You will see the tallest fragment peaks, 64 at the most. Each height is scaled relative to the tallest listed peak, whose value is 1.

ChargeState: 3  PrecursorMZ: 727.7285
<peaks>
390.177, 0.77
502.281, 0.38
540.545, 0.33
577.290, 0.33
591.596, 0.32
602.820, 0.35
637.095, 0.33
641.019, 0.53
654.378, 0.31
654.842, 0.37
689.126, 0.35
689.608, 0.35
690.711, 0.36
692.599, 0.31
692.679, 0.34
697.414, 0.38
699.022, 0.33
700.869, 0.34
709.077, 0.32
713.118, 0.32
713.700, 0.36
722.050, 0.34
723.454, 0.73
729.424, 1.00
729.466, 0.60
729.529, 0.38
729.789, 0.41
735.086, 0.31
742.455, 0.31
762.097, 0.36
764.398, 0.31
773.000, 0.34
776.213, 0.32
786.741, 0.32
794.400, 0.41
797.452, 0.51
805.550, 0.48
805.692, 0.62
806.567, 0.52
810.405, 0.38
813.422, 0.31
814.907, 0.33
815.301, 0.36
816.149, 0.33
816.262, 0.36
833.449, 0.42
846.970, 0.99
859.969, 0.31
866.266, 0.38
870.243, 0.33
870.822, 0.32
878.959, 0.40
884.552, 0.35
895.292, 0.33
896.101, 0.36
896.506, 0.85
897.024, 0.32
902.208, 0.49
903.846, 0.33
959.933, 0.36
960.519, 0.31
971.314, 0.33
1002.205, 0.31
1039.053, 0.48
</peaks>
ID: NFQVTKLFAEAVQKSRTVD - good
Mods: none
Elemental formula: C97H157N27O30
Explained intensity: 17%
From protein: Carbamoyl-phosphate synthase [ammonia], mitochondrial (Cps1, Q8C196)
Organism: Mus musculus
Observed mass: 2180.164 Da
Stretches of unproven order: N1-F2, T5-E10, A11-V12, Q13-K14, S15-D19
Peak labels:
<peaks>
390.177, 0.77 b3
502.281, 0.38 y9 2+
540.545, 0.33 unknown
577.290, 0.33 y5
591.596, 0.32 unknown
602.820, 0.35 unknown
637.095, 0.33 unknown
641.019, 0.53 unknown
654.378, 0.31 unknown
654.842, 0.37 unknown
689.126, 0.35 unknown
689.608, 0.35 unknown
690.711, 0.36 unknown
692.599, 0.31 unknown
692.679, 0.34 unknown
697.414, 0.38 unknown
699.022, 0.33 unknown
700.869, 0.34 unknown
709.077, 0.32 unknown
713.118, 0.32 unknown
713.700, 0.36 unknown
722.050, 0.34 parent-NH3 3+
723.454, 0.73 unknown
729.424, 1.00 unknown
729.466, 0.60 unknown
729.529, 0.38 unknown
729.789, 0.41 unknown
735.086, 0.31 unknown
742.455, 0.31 unknown
762.097, 0.36 unknown
764.398, 0.31 unknown
773.000, 0.34 unknown
776.213, 0.32 unknown
786.741, 0.32 unknown
794.400, 0.41 unknown
797.452, 0.51 unknown
805.550, 0.48 unknown
805.692, 0.62 unknown
806.567, 0.52 unknown
810.405, 0.38 unknown
813.422, 0.31 unknown
814.907, 0.33 unknown
815.301, 0.36 unknown
816.149, 0.33 unknown
816.262, 0.36 unknown
833.449, 0.42 y7
846.970, 0.99 y15 2+
859.969, 0.31 unknown
866.266, 0.38 unknown
870.243, 0.33 unknown
870.822, 0.32 unknown
878.959, 0.40 unknown
884.552, 0.35 unknown
895.292, 0.33 unknown
896.101, 0.36 unknown
896.506, 0.85 y16 2+
897.024, 0.32 unknown
902.208, 0.49 unknown
903.846, 0.33 unknown
959.933, 0.36 unknown
960.519, 0.31 y17 2+
971.314, 0.33 unknown
1002.205, 0.31 unknown
1039.053, 0.48 unknown
</peaks>

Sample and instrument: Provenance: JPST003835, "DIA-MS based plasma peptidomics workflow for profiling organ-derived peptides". Source species: Mus musculus. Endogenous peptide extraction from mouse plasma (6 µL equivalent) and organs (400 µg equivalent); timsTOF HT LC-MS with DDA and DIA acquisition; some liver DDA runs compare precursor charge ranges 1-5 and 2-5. Sample conditions: material: liver; extract: endogenous peptide extract. Protease treatment was omitted before the peptides were measured. Data were collected on timsTOF HT.